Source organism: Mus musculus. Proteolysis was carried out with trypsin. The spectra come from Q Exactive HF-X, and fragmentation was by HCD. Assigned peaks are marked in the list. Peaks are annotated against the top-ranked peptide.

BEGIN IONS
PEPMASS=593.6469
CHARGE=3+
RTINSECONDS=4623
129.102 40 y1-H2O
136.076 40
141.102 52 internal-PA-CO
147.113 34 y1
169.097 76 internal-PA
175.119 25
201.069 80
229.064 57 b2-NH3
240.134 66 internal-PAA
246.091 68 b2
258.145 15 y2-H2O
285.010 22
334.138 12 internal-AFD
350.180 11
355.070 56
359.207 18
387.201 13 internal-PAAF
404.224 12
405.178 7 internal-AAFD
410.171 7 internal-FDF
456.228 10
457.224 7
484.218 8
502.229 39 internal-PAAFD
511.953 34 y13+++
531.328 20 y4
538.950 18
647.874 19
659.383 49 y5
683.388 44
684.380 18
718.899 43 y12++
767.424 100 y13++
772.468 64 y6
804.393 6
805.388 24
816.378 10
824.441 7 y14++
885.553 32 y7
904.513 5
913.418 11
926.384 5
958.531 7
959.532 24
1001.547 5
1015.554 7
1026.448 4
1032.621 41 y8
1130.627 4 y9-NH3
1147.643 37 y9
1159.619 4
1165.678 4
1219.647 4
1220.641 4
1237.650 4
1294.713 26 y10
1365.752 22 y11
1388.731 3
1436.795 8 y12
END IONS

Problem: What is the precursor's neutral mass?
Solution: By the relation M = (m/z − 1.00728) × 3, M is 1777.919 Da.

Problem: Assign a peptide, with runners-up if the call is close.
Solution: MNPAAFDFLLQRVEK
Estimated confidence: confident, 99%